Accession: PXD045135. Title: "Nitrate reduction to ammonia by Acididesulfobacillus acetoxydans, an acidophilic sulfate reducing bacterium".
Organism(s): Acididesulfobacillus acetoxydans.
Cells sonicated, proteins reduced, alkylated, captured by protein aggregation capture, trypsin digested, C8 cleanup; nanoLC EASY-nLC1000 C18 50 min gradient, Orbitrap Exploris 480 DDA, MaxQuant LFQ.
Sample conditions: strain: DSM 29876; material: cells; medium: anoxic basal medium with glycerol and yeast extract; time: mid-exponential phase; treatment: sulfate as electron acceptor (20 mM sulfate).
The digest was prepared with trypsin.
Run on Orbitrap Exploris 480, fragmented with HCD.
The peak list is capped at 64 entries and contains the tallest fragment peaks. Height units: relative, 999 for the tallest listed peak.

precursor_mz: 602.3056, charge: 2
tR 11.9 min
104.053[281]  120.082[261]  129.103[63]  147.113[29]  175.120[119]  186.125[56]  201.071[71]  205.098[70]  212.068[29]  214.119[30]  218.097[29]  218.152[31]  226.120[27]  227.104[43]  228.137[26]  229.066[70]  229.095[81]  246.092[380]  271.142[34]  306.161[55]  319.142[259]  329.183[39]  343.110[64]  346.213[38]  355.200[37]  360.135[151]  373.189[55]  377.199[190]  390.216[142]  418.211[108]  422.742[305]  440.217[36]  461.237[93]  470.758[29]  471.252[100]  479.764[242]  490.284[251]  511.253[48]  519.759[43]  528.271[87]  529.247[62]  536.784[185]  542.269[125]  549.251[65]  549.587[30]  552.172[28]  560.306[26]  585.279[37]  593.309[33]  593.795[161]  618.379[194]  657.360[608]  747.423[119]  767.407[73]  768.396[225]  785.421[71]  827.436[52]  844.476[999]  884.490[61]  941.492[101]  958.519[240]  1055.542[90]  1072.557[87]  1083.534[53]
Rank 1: MNNPEKLAMR (high)
Modified residues: none
Elemental formula: C49H86N16O15S2
Theoretical neutral mass: 1202.5900 Da
Explained intensity: 60%
Cleavages seen: 9 of 9
Precursor neutral mass: 1202.597 Da
Residues the ladder does not order: none
Fragment assignments:
Imm-M	104.053
y_1	175.120
a_2	218.097
internal PE	227.104
b_2-NH3	229.066
internal NN	229.095
b_2	246.092
y_2	306.161
b_3-NH3	343.110
internal PEK	355.200
b_3	360.135
y_3	377.199
y_7^2	422.742
y_8-H2O^2	470.758
y_8-NH3^2	471.252
y_8^2	479.764
y_4	490.284
y_9-NH3^2	528.271
y_9^2	536.784
prec-NH3^2	593.795
y_5	618.379
y_6	747.423
y_7	844.476
y_8-NH3	941.492
y_8	958.519
y_9-NH3	1055.542
y_9	1072.557